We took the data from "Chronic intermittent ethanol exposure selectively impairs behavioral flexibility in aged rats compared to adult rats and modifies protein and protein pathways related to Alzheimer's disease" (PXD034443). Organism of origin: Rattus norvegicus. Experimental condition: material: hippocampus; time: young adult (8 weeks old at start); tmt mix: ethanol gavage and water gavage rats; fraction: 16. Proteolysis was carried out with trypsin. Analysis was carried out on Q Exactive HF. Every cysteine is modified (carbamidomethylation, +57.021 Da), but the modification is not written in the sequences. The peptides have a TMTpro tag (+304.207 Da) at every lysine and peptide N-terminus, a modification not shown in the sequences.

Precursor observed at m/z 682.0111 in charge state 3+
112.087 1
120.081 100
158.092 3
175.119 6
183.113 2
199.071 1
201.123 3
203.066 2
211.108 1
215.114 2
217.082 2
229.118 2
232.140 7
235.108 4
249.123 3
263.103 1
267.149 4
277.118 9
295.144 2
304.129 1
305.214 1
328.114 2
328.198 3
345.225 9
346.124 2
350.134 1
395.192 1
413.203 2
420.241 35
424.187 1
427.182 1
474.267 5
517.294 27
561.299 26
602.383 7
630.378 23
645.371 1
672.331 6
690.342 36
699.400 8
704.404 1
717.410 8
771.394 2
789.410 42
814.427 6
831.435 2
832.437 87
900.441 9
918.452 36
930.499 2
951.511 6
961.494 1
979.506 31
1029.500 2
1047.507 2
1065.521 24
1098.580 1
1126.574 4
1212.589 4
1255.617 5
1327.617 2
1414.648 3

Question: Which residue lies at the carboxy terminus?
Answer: It is arginine (R).

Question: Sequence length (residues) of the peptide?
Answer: 15 amino acid residues.

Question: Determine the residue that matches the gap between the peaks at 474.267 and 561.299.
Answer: Gap 87.032: serine (S), residue mass 87.032.

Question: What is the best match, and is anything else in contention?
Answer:
1. DPLSDFFEVESELGR [99%]

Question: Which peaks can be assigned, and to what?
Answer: imm. F 120.08, b5 832.44, y7 789.41, y8 918.45, y6 690.34, b1 420.24, b6 979.51, b2 517.29, y5 561.30, y9 1065.52, b3 630.38, y3 345.23, y8-H2O 900.44, internal FE 277.12, b4 717.41, b4-H2O 699.40, a3 602.38, y2 232.14, y6-H2O 672.33, b5-H2O 814.43, y1 175.12, a6 951.51, b8 1255.62, y4 474.27, b7 1126.57, internal FF-CO 267.15, y10 1212.59, internal DF-CO 235.11, internal FE-CO 249.12, internal LS 201.12, y12 1414.65, y3-NH3 328.20, y1-NH3 158.09, y2-NH3 215.11, internal EV 229.12, internal LS-H2O 183.11, internal ES 217.08, internal SD 203.07, internal ESE-H2O 328.11, y11 1327.62, internal PLSD 413.20, y7-H2O 771.39, internal FF 295.14, internal ESE 346.12, y9-H2O 1047.51, internal ES-H2O 199.07, internal SDF 350.13, b6-H2O 961.49, internal DF 263.10, whole tag 305.21, internal FFE 424.19, internal EV-H2O 211.11, imm. R-NH3 112.09, a7 1098.58

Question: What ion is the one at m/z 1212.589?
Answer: At m/z 1212.589: y10, corresponding to the last 10 residues (FFEVESELGR), charge 1+.

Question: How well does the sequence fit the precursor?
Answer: -0.3 ppm, based on a calculated m/z of 682.0113.

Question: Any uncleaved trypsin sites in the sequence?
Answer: No, none.